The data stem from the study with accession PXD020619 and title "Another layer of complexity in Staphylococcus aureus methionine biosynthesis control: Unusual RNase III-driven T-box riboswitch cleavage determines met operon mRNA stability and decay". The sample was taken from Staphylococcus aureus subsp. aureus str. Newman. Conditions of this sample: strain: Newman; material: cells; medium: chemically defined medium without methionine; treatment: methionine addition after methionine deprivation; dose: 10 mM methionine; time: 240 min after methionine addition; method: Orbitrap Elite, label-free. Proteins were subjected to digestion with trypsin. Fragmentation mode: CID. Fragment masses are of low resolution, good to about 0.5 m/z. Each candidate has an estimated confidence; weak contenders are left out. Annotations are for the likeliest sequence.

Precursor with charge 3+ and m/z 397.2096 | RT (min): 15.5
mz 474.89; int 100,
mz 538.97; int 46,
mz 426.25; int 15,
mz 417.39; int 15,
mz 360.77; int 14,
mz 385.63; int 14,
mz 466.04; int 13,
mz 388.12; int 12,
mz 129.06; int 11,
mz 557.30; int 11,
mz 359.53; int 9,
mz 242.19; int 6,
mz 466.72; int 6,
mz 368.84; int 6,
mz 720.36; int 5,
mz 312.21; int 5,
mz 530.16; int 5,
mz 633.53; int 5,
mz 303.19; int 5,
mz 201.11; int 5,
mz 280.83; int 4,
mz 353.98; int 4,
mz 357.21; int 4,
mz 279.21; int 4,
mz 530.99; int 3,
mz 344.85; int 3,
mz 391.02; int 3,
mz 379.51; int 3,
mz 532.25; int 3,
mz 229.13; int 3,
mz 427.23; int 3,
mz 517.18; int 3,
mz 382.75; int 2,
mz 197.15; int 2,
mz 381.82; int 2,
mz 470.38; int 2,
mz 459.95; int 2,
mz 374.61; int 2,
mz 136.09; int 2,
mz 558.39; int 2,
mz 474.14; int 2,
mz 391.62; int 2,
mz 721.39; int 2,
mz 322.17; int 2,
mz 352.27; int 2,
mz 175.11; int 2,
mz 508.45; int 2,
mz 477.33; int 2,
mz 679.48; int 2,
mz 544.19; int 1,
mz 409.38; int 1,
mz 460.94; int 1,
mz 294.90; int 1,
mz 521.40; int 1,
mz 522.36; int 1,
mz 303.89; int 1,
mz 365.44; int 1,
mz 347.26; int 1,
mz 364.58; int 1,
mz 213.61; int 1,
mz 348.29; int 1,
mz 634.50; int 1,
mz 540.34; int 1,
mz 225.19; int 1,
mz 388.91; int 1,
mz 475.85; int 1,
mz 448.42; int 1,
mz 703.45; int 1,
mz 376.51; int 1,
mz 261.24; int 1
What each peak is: 136.09 imm. Y, 242.19 b2, 279.21 y4²⁺, 312.21 y2, 357.21 b3, 359.53 y8³⁺, 360.77 y5²⁺, 382.75 b6²⁺, 417.39 y6²⁺, 426.25 y3, 427.23 y3 iso1, 470.38 b4, 474.89 y7²⁺, 538.97 y8²⁺, 557.30 y4, 558.39 y4 iso1, 633.53 b5, 634.50 b5 iso1, 720.36 y5, 721.39 y5 iso1
Interpretation: LKDIYMNHR
Estimated confidence: firm, 99%
Theoretical neutral mass: 1188.6074 Da
Mass error: -0.3 ppm
Backbone bonds with an ion: 7 of 8
Protein: Primosomal protein DnaI (dnaI, A0A0H3K8Y4)
Organism: Staphylococcus aureus
Observed mass: 1188.607 Da
Residues the ladder does not order: H8-R9